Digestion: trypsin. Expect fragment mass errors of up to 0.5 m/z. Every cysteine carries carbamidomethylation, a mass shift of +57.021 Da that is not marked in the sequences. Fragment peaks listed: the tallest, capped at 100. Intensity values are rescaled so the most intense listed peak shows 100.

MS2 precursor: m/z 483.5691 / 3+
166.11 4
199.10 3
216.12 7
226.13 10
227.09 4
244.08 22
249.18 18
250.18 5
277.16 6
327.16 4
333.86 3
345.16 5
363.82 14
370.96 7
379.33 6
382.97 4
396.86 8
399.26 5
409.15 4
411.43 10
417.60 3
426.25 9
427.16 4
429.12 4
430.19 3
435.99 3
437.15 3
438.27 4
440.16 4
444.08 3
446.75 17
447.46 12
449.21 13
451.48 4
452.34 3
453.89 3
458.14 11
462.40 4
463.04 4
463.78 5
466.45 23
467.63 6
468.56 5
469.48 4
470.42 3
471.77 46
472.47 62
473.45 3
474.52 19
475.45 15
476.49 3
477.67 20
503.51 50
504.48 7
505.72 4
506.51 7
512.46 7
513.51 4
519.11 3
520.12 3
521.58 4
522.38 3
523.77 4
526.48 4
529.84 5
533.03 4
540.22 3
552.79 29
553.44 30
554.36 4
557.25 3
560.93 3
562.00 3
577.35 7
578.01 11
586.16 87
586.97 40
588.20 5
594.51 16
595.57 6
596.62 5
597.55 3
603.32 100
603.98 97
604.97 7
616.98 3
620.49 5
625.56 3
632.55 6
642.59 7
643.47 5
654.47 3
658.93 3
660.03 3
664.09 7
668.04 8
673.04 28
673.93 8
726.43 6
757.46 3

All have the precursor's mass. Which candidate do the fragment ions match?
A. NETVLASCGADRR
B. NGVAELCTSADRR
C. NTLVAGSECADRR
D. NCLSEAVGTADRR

NETVLASCGADRR, labeled A.

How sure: 99%
Peaks accounted for: 411.43 (y7^2+), 446.75 (y8^2+ +A), 503.51 (y9^2+ +L), 552.79 (y10^2+ +V), 603.32 (y11^2+ +T), 668.04 (y12^2+ +E), 244.08 (b2 +NE), 345.16 (b3 +T), 594.51 (y11-H2O^2+), 226.13 (b2-H2O), 426.25 (b4-H2O), 477.67 (precursor-H2O^3+)